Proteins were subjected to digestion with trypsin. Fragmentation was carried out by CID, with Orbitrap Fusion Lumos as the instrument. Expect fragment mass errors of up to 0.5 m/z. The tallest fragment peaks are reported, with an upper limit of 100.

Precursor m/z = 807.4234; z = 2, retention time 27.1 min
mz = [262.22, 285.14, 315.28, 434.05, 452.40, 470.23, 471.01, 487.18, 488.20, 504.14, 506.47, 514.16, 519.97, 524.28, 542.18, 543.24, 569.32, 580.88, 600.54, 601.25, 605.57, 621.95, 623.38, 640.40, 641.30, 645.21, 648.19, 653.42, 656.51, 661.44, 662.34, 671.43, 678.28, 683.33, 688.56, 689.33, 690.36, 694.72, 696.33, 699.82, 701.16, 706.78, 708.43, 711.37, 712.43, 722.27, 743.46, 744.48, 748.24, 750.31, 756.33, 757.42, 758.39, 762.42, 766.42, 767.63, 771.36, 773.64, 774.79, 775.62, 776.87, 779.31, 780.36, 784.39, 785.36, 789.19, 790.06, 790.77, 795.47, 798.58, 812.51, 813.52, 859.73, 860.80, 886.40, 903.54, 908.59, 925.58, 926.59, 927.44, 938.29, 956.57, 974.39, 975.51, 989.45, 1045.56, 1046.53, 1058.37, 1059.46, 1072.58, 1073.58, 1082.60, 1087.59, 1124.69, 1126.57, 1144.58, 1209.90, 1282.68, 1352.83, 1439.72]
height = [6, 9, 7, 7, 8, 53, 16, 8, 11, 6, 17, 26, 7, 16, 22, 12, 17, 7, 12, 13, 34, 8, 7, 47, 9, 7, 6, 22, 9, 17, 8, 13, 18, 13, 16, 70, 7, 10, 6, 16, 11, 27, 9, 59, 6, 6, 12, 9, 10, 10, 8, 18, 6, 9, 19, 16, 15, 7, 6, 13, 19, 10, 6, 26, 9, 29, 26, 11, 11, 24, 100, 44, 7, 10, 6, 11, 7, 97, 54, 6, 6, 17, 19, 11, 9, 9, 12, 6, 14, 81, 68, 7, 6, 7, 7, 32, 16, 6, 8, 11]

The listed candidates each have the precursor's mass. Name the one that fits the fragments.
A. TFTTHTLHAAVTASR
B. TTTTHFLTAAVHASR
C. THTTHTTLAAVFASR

B fits best. b and y ions matched to peaks: 11 for A, 21 for B and 6 for C.

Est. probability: 99%
Ions assigned:
- y2, 262.22
- y3-H2O, 315.28
- y4, 470.23
- b5-H2O, 524.28
- b5, 542.18
- y5, 569.32
- y11²⁺, 605.57
- y6-NH3, 623.38
- y6, 640.40
- y6+i, 641.30
- b6, 689.33
- b6+i, 690.36
- y7, 711.37
- y7+i, 712.43
- b7-H2O, 784.39
- b7-H2O+i, 785.36
- prec-H2O²⁺, 798.58
- y8, 812.51
- y8+i, 813.52
- b8-NH3, 886.40
- b8, 903.54
- y9, 925.58
- y9+i, 926.59
- b9-H2O, 956.57
- b9, 974.39
- b9+i, 975.51
- b10, 1045.56
- y10, 1072.58
- y10+i, 1073.58
- b11-H2O, 1126.57
- b11, 1144.58
- b14, 1439.72